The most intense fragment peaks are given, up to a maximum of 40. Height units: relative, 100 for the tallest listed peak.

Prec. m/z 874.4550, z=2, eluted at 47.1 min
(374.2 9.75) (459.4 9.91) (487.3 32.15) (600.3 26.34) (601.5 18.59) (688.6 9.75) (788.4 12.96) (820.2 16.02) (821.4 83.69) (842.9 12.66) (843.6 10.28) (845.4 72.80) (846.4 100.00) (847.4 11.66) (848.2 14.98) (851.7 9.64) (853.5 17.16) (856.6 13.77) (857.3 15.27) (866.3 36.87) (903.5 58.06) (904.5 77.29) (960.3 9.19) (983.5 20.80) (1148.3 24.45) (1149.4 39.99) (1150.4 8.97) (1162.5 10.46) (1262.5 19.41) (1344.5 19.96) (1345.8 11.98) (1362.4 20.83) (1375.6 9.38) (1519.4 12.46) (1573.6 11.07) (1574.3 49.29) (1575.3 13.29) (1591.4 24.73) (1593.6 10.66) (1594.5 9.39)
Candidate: [TMT6plex]-GSLISTDSGNSLPDR - 90%
PTMs: a TMT 6/10/11-plex tag on the N-terminus
Formula: C69[13C]4H123N20[15N]O28
Mass error: +0.2 ppm
Bond coverage: 5 of 14
Neutral mass: 1746.895 Da
Annotated peaks:
  845.4 y(8)+
  960.3 y(9)+ +D
  374.2 b(2)+ +[TMT6plex]-GS
  487.3 b(3)+ +L
  600.3 b(4)+ +I
  788.4 b(6)+ +ST
  903.5 b(7)+ +D
  1344.5 b(12)-NH3+
  459.4 a(3)+
  866.3 prec-NH3++

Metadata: Organisms in this study: Homo sapiens and Mus musculus. Recorded for this sample: material: hippocampus; tmt channels: Ubqln2 knockout and wild type littermates mixed; method: TMT10-plex SPS-MS3, Orbitrap Fusion; fraction: 2. Digestion enzyme: trypsin. The technique used to fragment the peptides was CID. The fragment scans are low resolution (about ±0.5 m/z).